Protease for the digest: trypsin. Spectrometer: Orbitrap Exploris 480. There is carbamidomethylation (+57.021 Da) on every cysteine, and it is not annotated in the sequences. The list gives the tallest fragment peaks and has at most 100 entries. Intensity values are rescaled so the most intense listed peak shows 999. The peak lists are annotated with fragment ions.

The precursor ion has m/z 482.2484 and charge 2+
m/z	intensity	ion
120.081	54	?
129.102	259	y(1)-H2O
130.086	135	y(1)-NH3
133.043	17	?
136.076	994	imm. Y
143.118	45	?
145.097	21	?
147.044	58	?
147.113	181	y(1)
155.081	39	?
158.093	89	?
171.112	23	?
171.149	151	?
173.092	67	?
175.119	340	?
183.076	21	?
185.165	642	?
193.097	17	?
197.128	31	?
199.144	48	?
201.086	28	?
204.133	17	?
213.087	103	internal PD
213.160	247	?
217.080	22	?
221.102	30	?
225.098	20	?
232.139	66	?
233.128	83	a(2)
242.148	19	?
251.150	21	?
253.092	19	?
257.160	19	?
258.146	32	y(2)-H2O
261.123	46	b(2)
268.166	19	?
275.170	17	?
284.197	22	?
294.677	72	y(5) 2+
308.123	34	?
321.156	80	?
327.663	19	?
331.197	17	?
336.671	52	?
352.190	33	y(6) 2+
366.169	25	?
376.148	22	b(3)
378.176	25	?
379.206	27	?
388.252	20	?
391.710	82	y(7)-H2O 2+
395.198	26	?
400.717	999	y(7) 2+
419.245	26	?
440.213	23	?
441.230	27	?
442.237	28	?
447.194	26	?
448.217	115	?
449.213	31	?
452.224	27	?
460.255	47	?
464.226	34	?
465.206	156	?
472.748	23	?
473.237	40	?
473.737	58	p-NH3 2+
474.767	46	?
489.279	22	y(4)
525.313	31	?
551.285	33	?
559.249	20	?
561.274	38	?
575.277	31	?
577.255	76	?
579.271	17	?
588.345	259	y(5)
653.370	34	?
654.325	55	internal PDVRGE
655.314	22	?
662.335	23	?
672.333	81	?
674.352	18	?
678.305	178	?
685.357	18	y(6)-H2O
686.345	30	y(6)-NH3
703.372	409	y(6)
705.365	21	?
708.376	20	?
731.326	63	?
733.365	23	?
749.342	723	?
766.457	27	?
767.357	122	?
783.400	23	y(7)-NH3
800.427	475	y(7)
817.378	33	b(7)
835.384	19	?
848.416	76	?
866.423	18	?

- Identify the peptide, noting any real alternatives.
  YPDVRGEK
Certainty: probable
Apparently also in the isolation window: LVATESEGR, charge 2, m/z 481.25; its peaks: y(1) 175.119, b(2) 213.160, y(2) 232.139, b(3) 284.197, y(4) 448.217, y(5) 577.255, y(6) 678.305, y(7) 749.342, y(8) 848.416